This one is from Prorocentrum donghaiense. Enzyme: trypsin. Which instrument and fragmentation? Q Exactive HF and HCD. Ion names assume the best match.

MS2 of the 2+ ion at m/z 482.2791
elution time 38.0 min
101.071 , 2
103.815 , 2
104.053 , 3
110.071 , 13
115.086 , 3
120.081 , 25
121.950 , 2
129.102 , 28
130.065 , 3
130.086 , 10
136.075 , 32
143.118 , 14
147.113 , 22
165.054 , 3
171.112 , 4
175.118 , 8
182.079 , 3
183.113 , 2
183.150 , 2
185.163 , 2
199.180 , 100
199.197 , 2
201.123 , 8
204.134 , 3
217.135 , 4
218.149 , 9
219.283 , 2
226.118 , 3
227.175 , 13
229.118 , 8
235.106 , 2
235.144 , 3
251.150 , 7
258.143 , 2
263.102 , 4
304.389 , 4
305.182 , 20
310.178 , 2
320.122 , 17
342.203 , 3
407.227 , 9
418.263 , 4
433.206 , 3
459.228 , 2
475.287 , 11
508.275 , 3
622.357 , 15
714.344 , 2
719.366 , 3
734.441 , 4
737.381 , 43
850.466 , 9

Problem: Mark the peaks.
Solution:
m/z 120.081: imm F
m/z 129.102: y1-H2O+
m/z 130.086: y1-NH3+
m/z 143.118: int GL-CO
m/z 147.113: y1+
m/z 171.112: int GL
m/z 199.180: a2+
m/z 201.123: y2-NH3+
m/z 218.149: y2+
m/z 227.175: b2+
m/z 229.118: int ID
m/z 235.106: int DF-CO
m/z 258.143: int GLS
m/z 263.102: int DF
m/z 305.182: y3+
m/z 320.122: int DFG
m/z 342.203: b3+
m/z 418.263: y4+
m/z 433.206: int IDFG
m/z 475.287: y5+
m/z 622.357: y6+
m/z 719.366: y7-H2O+
m/z 737.381: y7+
m/z 850.466: y8+

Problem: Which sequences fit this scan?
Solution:
#1 LIDFGLSAK 99%

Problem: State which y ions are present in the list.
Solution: y1, y2, y3, y4, y5, y6, y7 and y8.

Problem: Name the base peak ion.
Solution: The identity of the m/z 199.180 peak is a2+: the first 2 residues (LI), charge 1+, minus CO.

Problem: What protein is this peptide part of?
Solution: Calcium-dependent protein kinase (PCOR1329_LOCUS27838, A0ABN9SBK2, Prorocentrum cordatum), residues 206 to 214.

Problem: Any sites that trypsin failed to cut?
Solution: No.